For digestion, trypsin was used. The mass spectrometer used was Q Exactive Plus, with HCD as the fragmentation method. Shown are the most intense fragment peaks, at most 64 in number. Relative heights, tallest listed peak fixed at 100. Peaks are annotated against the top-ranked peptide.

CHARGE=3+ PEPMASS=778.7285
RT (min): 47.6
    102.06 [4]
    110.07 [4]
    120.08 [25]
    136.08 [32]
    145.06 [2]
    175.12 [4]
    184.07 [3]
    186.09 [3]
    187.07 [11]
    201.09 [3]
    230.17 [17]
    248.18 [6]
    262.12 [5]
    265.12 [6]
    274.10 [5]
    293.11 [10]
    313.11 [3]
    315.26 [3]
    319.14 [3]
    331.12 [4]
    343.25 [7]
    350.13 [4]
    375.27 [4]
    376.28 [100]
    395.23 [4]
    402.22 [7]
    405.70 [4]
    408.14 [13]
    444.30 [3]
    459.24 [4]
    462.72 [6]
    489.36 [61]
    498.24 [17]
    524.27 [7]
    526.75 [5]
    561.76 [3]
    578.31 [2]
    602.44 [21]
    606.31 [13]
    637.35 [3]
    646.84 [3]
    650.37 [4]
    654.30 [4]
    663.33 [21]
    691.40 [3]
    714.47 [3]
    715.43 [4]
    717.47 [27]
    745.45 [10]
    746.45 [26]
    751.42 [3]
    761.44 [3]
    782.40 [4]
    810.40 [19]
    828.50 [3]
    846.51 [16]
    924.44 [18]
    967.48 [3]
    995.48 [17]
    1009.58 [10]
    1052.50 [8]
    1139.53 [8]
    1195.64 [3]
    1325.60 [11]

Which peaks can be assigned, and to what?
376.28 → y1
489.36 → y2
602.44 → y3
717.47 → y4
846.51 → y5
1009.58 → y6
1195.64 → y8
402.22 → b2
459.24 → b3
606.31 → b4
663.33 → b5
810.40 → b6
924.44 → b7
995.48 → b8
1052.50 → b9
1139.53 → b10
1325.60 → b12
828.50 → y5-H2O
578.31 → a4
782.40 → a6
967.48 → a8
145.06 → GS internal
186.09 → NA internal
187.07 → GE internal
262.12 → FN internal
265.12 → EY-CO internal
274.10 → SGE internal
293.11 → EY internal
319.14 → GFN internal
331.12 → GSGE internal
350.13 → GEY internal
408.14 → YED internal
102.06 → imm. E
120.08 → imm. F
136.08 → imm. Y
230.17 → whole tag

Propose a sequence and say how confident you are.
{"[+229.1629]-GDGFGFNAGSGEYEDLIK[+229.1629]": "99%"}

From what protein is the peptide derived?
Chaperonin GroEL (groL, A0A6P1ZMB9), residues 473 to 490.